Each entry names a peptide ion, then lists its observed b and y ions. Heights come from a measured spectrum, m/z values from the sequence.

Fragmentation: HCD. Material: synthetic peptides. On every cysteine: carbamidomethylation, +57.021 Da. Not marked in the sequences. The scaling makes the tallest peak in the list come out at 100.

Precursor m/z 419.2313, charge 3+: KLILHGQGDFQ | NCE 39
147.076	100	y1
242.186	14	b2
294.145	2	y2
303.210	5	b5^2+
331.721	9	b6^2+
355.270	12	b3
395.750	5	b7^2+
424.261	7	b8^2+
468.354	9	b4
481.775	19	b9^2+
605.413	19	b5
790.493	2	b7
962.542	12	b9

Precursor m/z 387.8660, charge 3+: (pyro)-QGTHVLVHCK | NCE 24
147.113	4	y1
169.061	2	b2
222.605	36	y3^2+
270.108	3	b3
272.139	15	y4^2+
307.143	37	y2
310.164	3	b6^2+
328.681	18	y5^2+
378.215	24	y6^2+
407.167	36	b4
428.227	11	b8^2+
444.202	100	y3
446.745	25	y7^2+
497.269	4	y8^2+
506.236	81	b5
508.243	7	b9^2+
525.779	4	y9^2+
543.271	32	y4
619.320	79	b6
656.355	9	y5
718.388	17	b7
755.423	1	y6
855.447	3	b8

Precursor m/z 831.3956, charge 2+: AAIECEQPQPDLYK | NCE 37
143.081	10	b2
147.113	11	y1
256.166	19	b3
310.176	26	y2
385.208	7	b4
423.260	19	y3
538.287	6	y4
545.239	2	b5
635.340	100	y5
674.281	2	b6
763.398	2	y6
802.340	1	b7
860.451	46	y7
1117.552	4	y9
1277.583	5	y10
1406.626	3	y11

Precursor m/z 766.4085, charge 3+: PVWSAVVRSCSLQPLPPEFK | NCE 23
197.128	43	b2
294.181	10	y2
383.208	14	b3
414.237	10	y7^2+
470.240	10	b4
615.308	5	b11^2+
617.329	38	y5
671.850	10	b12^2+
735.880	57	b13^2+
779.906	10	y13^2+
784.406	5	b14^2+
827.466	62	y7
829.440	19	y14^2+
840.948	14	b15^2+
878.974	19	y15^2+
914.493	19	y16^2+
955.525	10	y8
958.009	29	y17^2+
1051.049	100	y18^2+
1342.694	5	b12

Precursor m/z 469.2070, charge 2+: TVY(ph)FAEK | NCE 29
147.113	11	y1
201.123	14	b2
276.155	11	y2
347.193	24	y3
418.683	9	y6^2+
444.153	6	b3
494.261	11	y4
662.259	2	b5
737.291	100	y5
836.359	15	y6